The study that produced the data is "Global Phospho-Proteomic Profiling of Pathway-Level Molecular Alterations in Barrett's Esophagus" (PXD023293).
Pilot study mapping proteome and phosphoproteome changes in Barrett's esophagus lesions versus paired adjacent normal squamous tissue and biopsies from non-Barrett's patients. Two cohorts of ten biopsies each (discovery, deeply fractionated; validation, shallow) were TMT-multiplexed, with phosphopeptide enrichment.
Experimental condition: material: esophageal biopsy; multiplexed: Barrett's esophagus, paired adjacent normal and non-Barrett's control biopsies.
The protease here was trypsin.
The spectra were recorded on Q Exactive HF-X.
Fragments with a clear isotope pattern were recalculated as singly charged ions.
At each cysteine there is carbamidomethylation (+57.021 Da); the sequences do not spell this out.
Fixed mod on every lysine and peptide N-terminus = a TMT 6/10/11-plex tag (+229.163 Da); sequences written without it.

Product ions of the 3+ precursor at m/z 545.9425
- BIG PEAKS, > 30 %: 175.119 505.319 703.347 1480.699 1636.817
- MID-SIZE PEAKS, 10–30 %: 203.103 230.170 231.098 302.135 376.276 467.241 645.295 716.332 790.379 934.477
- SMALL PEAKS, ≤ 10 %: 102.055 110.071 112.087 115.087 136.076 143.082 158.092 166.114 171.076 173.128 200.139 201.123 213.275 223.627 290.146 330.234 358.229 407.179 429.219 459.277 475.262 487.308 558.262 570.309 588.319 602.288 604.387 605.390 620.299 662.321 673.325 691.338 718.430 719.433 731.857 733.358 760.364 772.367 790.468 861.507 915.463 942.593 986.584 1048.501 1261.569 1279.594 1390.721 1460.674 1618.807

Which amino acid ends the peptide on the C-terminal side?
Arginine, written R.

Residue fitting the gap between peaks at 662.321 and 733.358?
The gap equals 71.037 and corresponds to alanine (A), which has a residue mass of 71.037.

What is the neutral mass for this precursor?
1634.806 Da, which is the difference m/z − 1.00728 multiplied by 3.

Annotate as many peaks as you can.
175.119 [y1] | 290.146 [y2] | 223.627 [y3++] | 662.321 [y5] | 733.358 [y6] | 467.241 [y8++] | 1048.501 [y9] | 358.229 [b1] | 459.277 [b2] | 588.319 [b3] | 703.347 [b4] | 790.379 [b5] | 158.092 [y1-NH3] | 429.219 [y3-NH3] | 558.262 [y4-NH3] | 645.295 [y5-NH3] | 716.332 [y6-NH3] | 915.463 [y8-H2O] | 1261.569 [y11-NH3] | 570.309 [b3-H2O] | 772.367 [b5-H2O] | 330.234 [a1] | 102.055 [immonium E] | 112.087 [immonium R-NH3] | 230.170 [cleaved tag]

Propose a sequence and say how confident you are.
  QTEDSLASERDR	99%

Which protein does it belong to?
Kinectin (KTN1, Q86UP2), residues 618 to 629.